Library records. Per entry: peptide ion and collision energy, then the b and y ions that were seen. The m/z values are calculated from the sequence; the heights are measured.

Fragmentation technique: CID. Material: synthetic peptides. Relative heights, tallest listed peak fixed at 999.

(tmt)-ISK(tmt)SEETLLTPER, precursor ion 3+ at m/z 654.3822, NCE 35
343.254 : 135 "b1+"
394.276 : 154 "b3++"
401.214 : 173 "y3+"
430.286 : 38 "b2+"
437.792 : 96 "b4++"
502.262 : 903 "y4+"
566.834 : 730 "b6++"
587.801 : 19 "y10++"
615.346 : 230 "y5+"
617.358 : 749 "b7++"
673.900 : 999 "b8++"
728.430 : 135 "y6+"
730.442 : 903 "b9++"
766.430 : 96 "y11++"
780.966 : 807 "b10++"
787.544 : 58 "b3+"
809.946 : 615 "y12++"
829.478 : 442 "y7+"
894.014 : 826 "b12++"
958.520 : 288 "y8+"
1003.619 : 19 "b5+"
1087.563 : 58 "y9+"
1132.661 : 38 "b6+"
1174.595 : 96 "y10+"
1346.793 : 38 "b8+"
1459.877 : 38 "b9+"
1560.925 : 19 "b10+"

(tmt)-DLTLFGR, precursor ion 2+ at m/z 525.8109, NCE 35
175.119 : 170 "y1+"
232.140 : 50 "y2+"
345.197 : 759 "b1+"
379.209 : 110 "y3+"
458.281 : 200 "b2+"
492.293 : 140 "y4+"
559.329 : 529 "b3+"
593.341 : 280 "y5+"
672.413 : 999 "b4+"
706.425 : 959 "y6+"
819.481 : 629 "b5+"
876.503 : 420 "b6+"

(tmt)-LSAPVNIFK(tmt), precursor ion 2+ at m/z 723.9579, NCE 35
343.254 : 280 "b1+"
376.276 : 210 "y1+"
430.286 : 410 "b2+"
473.800 : 180 "y6++"
501.323 : 539 "b3+"
523.344 : 310 "y2+"
598.376 : 30 "b4+"
636.428 : 110 "y3+"
697.445 : 190 "b5+"
750.471 : 170 "y4+"
811.488 : 150 "b6+"
849.540 : 40 "y5+"
924.572 : 200 "b7+"
946.592 : 999 "y6+"
1017.629 : 200 "y7+"
1071.640 : 130 "b8+"
1104.661 : 500 "y8+"

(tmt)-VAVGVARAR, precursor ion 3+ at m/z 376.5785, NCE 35
175.119 : 370 "y1+"
237.151 : 50 "y4++"
246.156 : 170 "y2+"
286.685 : 70 "y5++"
315.196 : 80 "y6++"
329.239 : 120 "b1+"
364.730 : 200 "y7++"
400.276 : 999 "b2+"
402.257 : 50 "y3+"
441.790 : 599 "b7++"
473.294 : 150 "y4+"
477.308 : 390 "b8++"
499.344 : 340 "b3+"
556.366 : 969 "b4+"
572.363 : 40 "y5+"
629.384 : 70 "y6+"
655.434 : 170 "b5+"
726.471 : 20 "b6+"
728.453 : 20 "y7+"
799.490 : 30 "y8+"

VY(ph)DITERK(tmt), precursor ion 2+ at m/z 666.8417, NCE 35
343.105 : 30 "b2+"
376.276 : 260 "y1+"
381.737 : 170 "y4++"
438.279 : 999 "y5++"
458.132 : 180 "b3+"
495.793 : 160 "y6++"
532.377 : 190 "y2+"
571.216 : 50 "b4+"
661.419 : 20 "y3+"
762.467 : 50 "y4+"
801.307 : 20 "b6+"
875.551 : 10 "y5+"
957.408 : 130 "b7+"
990.578 : 10 "y6+"

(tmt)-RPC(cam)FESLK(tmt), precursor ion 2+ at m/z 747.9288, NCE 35
376.276 : 230 "y1+"
386.271 : 310 "b1+"
460.237 : 10 "b5++"
489.360 : 70 "y2+"
503.753 : 10 "b6++"
555.297 : 20 "y7++"
560.295 : 40 "b7++"
576.392 : 260 "y3+"
643.355 : 10 "b3+"
705.434 : 110 "y4+"
790.423 : 50 "b4+"
852.503 : 40 "y5+"
919.466 : 260 "b5+"
1006.498 : 50 "b6+"
1012.534 : 20 "y6+"
1109.586 : 999 "y7+"
1119.582 : 130 "b7+"

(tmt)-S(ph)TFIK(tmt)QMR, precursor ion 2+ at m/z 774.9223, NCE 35
306.159 : 150 "y2+"
396.242 : 70 "y4++"
397.169 : 280 "b1+"
434.218 : 380 "y3+"
452.784 : 60 "y5++"
498.216 : 50 "b2+"
526.318 : 529 "y6++"
558.317 : 40 "b5++"
576.842 : 839 "y7++"
622.346 : 100 "b6++"
645.285 : 220 "b3+"
687.866 : 470 "b7++"
758.369 : 619 "b4+"
791.476 : 999 "y4+"
904.560 : 430 "y5+"
1051.628 : 689 "y6+"
1115.627 : 260 "b5+"
1152.676 : 989 "y7+"
1243.685 : 100 "b6+"
1374.726 : 290 "b7+"

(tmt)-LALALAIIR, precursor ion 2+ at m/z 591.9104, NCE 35
175.119 : 120 "y1+"
288.203 : 50 "y2+"
293.208 : 10 "y5++"
343.254 : 450 "b1+"
385.268 : 20 "y7++"
401.287 : 50 "y3+"
414.291 : 350 "b2+"
472.324 : 330 "y4+"
527.375 : 430 "b3+"
585.408 : 190 "y5+"
598.413 : 330 "b4+"
656.445 : 350 "y6+"
711.497 : 480 "b5+"
769.529 : 310 "y7+"
782.534 : 859 "b6+"
840.567 : 999 "y8+"
895.618 : 500 "b7+"
1008.702 : 280 "b8+"

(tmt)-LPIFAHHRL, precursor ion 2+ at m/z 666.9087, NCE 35
288.203 : 20 "y2+"
343.254 : 440 "b1+"
425.262 : 40 "y3+"
440.307 : 20 "b2+"
454.781 : 20 "b6++"
495.785 : 40 "y8++"
523.311 : 40 "b7++"
553.391 : 60 "b3+"
562.321 : 40 "y4+"
601.361 : 320 "b8++"
633.358 : 40 "y5+"
700.460 : 30 "b4+"
771.497 : 60 "b5+"
780.426 : 60 "y6+"
893.510 : 10 "y7+"
908.556 : 70 "b6+"
990.563 : 999 "y8+"
1045.615 : 20 "b7+"